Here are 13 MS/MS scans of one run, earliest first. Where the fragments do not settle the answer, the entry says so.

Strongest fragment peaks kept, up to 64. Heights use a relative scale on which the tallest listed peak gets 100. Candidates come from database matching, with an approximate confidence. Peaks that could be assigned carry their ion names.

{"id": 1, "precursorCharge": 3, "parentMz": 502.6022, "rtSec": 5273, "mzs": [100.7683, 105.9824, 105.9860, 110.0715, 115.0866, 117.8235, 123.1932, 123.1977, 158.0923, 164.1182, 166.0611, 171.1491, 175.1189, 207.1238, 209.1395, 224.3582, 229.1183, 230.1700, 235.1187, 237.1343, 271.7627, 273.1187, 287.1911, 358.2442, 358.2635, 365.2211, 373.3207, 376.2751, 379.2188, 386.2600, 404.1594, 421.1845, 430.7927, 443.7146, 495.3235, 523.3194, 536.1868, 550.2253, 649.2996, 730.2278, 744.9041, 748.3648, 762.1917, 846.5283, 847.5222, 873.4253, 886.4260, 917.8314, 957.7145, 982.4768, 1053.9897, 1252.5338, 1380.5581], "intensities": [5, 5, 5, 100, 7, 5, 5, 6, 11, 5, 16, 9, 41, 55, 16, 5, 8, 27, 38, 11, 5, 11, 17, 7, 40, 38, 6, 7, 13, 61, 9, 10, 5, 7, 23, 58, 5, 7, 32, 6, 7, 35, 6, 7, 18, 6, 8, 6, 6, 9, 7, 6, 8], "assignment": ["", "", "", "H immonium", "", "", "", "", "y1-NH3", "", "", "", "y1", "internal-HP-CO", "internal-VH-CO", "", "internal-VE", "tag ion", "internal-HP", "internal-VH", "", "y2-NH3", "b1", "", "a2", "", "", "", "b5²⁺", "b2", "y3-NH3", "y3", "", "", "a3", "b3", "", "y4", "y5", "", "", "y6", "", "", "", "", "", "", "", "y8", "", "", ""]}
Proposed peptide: [TMT6plex]-GVHPHVVEMDR isolated at M+1
Confidence: confident

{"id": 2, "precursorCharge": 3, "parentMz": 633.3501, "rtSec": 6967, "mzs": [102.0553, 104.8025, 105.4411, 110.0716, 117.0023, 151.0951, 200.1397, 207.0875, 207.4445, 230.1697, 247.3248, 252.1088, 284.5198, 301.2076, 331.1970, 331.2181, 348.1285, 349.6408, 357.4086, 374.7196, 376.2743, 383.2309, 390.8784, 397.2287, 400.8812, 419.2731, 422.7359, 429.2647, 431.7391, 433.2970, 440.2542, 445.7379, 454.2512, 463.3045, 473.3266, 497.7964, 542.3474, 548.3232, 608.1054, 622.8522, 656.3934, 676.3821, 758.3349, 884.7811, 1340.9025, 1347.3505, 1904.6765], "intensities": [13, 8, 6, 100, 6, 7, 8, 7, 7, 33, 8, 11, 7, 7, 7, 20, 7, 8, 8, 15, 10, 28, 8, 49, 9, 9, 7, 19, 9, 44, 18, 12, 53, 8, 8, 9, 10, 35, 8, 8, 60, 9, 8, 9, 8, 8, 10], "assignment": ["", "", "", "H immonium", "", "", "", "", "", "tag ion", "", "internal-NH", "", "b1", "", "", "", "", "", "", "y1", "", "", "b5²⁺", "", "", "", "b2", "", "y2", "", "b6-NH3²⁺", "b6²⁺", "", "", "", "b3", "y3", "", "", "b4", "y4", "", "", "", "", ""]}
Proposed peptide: [TMT6plex]-AQINHNIAMQN[Deamidated]GK[TMT6plex]
Confidence: probable

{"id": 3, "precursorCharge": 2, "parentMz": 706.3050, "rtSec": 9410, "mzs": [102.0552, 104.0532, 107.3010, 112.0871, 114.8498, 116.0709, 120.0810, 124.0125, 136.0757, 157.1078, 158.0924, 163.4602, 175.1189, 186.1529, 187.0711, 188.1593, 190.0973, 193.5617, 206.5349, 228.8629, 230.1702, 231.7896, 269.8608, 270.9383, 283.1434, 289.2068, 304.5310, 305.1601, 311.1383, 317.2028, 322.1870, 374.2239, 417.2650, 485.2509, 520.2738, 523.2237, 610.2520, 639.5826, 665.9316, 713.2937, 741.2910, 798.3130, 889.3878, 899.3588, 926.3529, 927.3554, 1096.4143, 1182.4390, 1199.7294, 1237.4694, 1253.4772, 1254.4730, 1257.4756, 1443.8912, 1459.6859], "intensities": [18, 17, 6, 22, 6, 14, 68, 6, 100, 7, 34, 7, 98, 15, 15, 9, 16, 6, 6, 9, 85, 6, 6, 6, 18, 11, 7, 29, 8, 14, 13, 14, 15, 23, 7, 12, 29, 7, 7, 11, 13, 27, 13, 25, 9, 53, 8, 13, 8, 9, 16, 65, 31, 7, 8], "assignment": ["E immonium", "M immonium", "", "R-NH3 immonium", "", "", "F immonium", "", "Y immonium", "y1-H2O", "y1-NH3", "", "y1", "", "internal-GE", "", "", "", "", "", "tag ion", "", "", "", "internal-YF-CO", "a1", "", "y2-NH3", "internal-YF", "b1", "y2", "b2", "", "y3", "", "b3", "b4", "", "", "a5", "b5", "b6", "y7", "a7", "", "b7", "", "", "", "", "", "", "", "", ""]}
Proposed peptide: [TMT6plex]-SGC[Methylthio]SMGEYFR
Confidence: confident

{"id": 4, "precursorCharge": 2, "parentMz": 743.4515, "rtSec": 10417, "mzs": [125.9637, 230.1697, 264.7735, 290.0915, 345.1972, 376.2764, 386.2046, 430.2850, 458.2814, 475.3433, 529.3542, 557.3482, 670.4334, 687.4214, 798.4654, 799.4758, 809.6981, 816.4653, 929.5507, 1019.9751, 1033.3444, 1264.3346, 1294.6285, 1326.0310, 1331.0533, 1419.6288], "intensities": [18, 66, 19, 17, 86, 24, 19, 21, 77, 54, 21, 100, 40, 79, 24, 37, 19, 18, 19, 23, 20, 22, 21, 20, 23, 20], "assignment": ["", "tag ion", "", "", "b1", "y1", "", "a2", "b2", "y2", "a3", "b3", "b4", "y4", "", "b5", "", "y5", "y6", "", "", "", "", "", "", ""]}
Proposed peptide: [TMT6plex]-DLVIEPDVK[TMT6plex]
Confidence: confident

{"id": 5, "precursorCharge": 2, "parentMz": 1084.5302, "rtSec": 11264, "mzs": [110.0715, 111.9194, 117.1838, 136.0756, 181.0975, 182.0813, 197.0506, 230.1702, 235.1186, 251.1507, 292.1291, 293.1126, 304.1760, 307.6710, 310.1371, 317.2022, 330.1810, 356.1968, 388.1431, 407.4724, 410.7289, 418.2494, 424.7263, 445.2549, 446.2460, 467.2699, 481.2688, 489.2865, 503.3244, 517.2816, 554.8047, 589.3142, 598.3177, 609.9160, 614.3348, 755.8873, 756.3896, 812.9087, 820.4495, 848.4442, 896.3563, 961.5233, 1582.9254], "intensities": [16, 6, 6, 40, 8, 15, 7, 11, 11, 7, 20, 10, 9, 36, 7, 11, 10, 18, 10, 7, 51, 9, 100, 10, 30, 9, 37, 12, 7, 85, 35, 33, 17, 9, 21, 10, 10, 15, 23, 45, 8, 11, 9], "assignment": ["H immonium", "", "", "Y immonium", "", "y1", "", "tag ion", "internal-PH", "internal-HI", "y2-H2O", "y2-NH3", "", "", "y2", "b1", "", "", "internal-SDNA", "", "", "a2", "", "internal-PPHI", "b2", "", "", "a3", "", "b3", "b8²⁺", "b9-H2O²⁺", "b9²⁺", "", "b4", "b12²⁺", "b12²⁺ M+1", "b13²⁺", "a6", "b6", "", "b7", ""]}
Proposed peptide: [TMT6plex]-SEAPPHIFSISDNAYQY
Confidence: confident

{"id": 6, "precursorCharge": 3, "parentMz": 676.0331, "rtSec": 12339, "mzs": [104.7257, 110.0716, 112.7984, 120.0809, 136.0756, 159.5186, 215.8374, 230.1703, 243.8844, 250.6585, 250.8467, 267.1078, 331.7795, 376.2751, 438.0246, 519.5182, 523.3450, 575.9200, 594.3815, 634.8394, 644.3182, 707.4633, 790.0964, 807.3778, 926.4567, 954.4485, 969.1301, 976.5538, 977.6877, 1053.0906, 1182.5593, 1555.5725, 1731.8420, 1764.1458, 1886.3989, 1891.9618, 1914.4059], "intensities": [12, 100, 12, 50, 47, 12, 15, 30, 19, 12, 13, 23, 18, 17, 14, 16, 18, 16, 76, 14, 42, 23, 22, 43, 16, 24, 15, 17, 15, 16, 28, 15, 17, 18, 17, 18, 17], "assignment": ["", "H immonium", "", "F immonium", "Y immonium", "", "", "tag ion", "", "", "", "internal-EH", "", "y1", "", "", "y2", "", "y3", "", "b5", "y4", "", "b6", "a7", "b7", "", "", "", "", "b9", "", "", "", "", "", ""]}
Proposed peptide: [TMT6plex]-NN[Deamidated]GAGYFVEHLAFK[TMT6plex]
Confidence: likely
Competing matches: [TMT6plex]-N[Deamidated]NGAGYFVEHLAFK[TMT6plex] (unlikely)

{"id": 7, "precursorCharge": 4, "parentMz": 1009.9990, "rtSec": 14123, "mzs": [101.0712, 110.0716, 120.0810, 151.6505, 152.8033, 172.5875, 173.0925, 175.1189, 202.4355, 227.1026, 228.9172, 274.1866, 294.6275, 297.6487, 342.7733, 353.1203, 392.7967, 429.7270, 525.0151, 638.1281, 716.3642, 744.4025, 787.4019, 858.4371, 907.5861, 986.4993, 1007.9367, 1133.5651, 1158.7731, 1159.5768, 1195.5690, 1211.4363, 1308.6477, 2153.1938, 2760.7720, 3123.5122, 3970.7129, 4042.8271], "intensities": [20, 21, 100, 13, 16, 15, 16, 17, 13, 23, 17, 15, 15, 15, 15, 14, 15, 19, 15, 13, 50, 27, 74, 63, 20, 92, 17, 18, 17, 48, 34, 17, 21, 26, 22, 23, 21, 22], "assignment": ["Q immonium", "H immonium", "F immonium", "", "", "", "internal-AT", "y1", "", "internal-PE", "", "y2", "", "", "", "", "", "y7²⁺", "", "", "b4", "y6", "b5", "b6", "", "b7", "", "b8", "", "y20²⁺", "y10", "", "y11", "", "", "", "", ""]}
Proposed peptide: [TMT6plex]-EIEDAAQFATADPEPPLEELGHHIYSSNPPFEVR isolated at M+2
Confidence: probable

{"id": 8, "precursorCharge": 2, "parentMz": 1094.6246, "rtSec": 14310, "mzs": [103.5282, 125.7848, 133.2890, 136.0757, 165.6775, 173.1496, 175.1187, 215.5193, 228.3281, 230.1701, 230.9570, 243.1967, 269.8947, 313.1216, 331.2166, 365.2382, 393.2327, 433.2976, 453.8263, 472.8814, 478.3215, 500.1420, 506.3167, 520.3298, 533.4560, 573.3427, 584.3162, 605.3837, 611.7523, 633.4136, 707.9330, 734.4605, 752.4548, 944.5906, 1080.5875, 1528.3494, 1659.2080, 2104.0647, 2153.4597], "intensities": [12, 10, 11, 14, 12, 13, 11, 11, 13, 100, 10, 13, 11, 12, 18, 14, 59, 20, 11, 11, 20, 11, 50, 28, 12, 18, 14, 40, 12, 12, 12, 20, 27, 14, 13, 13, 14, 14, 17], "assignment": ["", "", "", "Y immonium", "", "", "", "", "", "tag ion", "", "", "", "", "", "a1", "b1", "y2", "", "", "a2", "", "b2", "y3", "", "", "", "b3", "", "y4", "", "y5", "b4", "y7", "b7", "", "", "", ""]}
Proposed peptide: [TMT6plex]-YIVFVNDYPLTISGK[TMT6plex] isolated at M+1
Confidence: probable

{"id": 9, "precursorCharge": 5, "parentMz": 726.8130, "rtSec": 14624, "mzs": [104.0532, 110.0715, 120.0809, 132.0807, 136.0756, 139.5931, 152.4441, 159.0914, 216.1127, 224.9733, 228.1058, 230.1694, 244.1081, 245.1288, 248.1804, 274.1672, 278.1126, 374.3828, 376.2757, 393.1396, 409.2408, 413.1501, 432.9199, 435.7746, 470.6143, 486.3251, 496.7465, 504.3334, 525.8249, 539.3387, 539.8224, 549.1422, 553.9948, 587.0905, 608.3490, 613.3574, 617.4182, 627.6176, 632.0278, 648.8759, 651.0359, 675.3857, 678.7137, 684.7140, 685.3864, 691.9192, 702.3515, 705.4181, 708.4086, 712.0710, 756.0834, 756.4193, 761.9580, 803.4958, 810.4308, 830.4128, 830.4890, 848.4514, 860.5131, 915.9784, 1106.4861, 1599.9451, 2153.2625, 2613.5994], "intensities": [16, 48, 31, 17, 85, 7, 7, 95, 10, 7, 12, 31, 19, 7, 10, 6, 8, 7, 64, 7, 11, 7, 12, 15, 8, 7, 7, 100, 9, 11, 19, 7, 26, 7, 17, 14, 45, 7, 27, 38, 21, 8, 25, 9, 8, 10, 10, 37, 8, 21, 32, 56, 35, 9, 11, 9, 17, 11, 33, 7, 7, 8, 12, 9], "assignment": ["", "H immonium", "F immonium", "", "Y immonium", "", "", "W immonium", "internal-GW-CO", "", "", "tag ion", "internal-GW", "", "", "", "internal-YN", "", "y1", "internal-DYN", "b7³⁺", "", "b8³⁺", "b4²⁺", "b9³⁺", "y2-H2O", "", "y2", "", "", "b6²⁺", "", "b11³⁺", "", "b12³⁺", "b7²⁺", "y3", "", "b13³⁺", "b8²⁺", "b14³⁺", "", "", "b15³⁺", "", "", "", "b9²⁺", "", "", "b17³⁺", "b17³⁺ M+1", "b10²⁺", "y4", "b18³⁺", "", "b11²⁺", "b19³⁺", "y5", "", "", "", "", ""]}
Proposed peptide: [TMT6plex]-GK[TMT6plex]PEAHFALIHYAGTVDYNILGWLQK[TMT6plex] isolated at M+1
Confidence: confident

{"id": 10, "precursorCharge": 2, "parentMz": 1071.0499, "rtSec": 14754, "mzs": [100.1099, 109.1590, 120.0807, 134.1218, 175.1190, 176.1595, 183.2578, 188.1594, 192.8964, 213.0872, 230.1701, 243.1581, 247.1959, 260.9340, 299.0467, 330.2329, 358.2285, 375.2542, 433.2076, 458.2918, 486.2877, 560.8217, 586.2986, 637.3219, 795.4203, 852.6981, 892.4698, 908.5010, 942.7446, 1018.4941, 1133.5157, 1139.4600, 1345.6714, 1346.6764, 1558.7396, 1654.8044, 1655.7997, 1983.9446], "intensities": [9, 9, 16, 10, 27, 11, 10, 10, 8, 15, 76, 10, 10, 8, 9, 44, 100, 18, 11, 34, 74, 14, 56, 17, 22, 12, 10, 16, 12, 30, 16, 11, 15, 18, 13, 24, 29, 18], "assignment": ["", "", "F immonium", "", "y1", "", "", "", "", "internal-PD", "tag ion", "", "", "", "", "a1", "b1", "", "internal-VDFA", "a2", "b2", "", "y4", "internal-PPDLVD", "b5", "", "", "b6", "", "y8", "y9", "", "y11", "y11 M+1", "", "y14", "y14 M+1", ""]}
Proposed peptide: [TMT6plex]-QQPPDLVDFAVDYFTR isolated at M+1
Confidence: confident

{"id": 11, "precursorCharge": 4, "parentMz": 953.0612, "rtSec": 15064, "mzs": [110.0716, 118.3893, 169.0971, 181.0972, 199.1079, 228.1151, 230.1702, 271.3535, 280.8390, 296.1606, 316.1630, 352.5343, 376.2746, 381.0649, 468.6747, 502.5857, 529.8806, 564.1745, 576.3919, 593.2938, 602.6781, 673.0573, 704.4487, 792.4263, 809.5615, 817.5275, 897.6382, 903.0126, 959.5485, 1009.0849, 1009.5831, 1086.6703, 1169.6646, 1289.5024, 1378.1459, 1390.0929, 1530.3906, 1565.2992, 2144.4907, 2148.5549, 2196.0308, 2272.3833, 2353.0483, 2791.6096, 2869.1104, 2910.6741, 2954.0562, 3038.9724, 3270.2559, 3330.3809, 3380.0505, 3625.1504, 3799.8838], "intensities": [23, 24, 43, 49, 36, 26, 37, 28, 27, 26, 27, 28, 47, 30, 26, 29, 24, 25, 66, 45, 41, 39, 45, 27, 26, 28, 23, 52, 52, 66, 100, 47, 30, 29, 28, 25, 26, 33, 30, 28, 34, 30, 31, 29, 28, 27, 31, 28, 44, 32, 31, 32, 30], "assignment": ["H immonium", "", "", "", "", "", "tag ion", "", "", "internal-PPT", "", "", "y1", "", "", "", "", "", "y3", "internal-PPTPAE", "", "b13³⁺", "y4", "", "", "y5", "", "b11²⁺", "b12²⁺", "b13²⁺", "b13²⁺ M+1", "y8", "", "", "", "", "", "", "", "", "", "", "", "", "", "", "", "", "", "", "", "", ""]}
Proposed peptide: [TMT6plex]-LATFWHYAK[TMT6plex]VELVPPTPAEIPTAIQSLK[TMT6plex] isolated at M+1
Confidence: probable

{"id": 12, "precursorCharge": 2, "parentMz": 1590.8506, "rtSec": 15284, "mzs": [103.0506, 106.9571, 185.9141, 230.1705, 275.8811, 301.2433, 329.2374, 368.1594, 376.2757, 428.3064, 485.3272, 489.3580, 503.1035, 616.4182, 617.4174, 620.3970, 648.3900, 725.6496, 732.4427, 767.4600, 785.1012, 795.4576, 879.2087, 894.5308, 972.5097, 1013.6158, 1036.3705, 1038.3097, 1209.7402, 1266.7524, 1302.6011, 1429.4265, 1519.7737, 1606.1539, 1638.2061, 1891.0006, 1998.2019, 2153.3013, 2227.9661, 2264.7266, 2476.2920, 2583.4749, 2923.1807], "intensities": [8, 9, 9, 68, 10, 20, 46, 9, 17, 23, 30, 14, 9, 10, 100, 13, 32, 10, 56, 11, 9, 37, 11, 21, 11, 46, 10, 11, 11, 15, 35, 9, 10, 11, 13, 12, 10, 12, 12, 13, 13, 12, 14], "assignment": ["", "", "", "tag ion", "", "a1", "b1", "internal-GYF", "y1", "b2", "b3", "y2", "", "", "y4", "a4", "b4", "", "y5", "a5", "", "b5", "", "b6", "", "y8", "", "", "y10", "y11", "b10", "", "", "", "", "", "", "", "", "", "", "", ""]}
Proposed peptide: [TMT6plex]-VVGYFVSGC[Methylthio]DPTIMGIGPVPAIN[Deamidated]GALK[TMT6plex]
Confidence: confident

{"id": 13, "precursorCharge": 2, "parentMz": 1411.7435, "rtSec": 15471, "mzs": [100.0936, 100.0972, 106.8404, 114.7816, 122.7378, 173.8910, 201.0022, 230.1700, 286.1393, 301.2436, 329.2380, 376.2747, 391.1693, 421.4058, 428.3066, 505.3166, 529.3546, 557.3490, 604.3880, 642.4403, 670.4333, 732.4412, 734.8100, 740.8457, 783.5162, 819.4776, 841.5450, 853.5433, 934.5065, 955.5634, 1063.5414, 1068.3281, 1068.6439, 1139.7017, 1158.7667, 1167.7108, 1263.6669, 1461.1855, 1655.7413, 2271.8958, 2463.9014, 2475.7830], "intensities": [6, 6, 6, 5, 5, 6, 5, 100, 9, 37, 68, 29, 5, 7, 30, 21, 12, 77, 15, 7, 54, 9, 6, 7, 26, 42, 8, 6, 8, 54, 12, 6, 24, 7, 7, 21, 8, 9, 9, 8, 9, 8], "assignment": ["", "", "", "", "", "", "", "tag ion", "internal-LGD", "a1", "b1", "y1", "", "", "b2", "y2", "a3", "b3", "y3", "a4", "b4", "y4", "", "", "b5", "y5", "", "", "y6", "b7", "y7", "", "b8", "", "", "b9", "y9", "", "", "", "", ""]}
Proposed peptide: [TMT6plex]-VVELLGDIVQNC[Methylthio]SLEDSQVEK[TMT6plex] isolated at M+1
Confidence: probable
Competing matches: [TMT6plex]-VVELLGDIVQN[Deamidated]C[Methylthio]SLEDSQVEK[TMT6plex] (unlikely)

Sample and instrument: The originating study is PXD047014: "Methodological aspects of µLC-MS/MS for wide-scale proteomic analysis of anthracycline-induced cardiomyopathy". Biological source: Oryctolagus cuniculus. The study tests whether microflow LC-MS/MS can replace nanoflow LC-MS/MS for deep TMT-based proteomics, applied to rabbit left ventricular myocardium from severe daunorubicin-induced cardiomyopathy. Three daunorubicin-treated and three saline control rabbits were TMT-labelled, pooled, and analysed after 1D or 2D (high-pH fractionation) separation. Sample conditions: strain: New Zealand White; material: left ventricular myocardium; tmt channels: daunorubicin-treated and saline control, 3 animals each. Enzymatic digestion was performed using trypsin. Acquisition details: instrument Q Exactive, fragmentation HCD.